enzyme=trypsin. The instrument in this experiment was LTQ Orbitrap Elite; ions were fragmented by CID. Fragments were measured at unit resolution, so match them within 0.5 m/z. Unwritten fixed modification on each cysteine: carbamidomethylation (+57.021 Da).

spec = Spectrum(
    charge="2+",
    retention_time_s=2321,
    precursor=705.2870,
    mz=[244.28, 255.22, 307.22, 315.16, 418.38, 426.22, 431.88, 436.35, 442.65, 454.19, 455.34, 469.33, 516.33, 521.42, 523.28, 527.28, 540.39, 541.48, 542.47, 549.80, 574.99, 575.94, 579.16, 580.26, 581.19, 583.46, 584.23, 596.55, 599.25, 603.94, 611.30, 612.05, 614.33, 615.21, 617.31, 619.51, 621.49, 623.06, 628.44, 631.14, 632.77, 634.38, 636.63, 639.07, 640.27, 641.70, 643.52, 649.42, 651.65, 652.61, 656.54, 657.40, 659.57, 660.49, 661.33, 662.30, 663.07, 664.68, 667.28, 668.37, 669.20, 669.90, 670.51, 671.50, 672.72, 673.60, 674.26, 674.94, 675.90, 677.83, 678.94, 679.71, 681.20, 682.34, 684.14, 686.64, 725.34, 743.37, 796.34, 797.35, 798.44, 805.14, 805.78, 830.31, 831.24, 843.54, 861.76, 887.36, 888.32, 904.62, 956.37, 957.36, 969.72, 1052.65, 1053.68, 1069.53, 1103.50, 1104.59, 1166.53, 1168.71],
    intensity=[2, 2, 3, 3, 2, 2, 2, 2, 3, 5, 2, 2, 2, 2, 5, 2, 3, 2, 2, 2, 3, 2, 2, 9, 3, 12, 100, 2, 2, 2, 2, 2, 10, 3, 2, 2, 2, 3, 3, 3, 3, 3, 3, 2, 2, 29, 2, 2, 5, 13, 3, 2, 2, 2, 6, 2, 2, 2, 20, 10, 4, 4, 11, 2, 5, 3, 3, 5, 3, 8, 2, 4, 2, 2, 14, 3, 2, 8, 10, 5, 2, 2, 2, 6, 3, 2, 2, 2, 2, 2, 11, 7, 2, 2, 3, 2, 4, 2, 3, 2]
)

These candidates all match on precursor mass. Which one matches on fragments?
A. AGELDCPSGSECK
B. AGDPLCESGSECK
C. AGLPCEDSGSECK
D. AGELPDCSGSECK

Option B. Matches among the b and y ions: 11 for A, 19 for B, 14 for C and 12 for D.

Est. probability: 0.99
Fragment matches:
y2	307.22
b5	454.19
b5+i	455.34
y4	523.28
y5	580.26
y5+i	581.19
y10^2	584.23
b6	614.33
b6+i	615.21
y11^2	641.70
y6	667.28
y6+i	668.37
b7-18	725.34
b7	743.37
y7	796.34
y7+i	797.35
b8	830.31
b8+i	831.24
b9	887.36
y8	956.37
y8+i	957.36
y9	1069.53
b11	1103.50
b11+i	1104.59
y10	1166.53